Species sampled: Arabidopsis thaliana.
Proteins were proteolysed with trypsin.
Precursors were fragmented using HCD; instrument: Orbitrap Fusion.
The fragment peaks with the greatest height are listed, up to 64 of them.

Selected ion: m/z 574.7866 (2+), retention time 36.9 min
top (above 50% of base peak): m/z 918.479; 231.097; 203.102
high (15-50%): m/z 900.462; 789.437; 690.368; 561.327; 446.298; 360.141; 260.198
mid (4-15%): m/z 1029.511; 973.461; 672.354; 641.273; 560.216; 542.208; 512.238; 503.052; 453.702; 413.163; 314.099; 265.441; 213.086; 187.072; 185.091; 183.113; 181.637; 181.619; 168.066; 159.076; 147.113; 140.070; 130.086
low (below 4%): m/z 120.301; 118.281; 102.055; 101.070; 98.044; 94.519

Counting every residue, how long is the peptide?
Length: 10 residues.

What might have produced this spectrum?
  TEEVEDSVIK	0.99

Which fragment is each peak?
102.055 (E immonium), 130.086 (y1-NH3+), 147.113 (y1+), 203.102 (a2+), 213.086 (b2-H2O+), 231.097 (b2+), 260.198 (y2+), 360.141 (b3+), 446.298 (y4+), 561.327 (y5+), 672.354 (y6-H2O+), 690.368 (y6+), 789.437 (y7+), 900.462 (y8-H2O+), 918.479 (y8+), 1029.511 (y9-H2O+)

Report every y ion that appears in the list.
y1, y2, y4, y5, y6, y7 and y8.

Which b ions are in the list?
b2 and b3.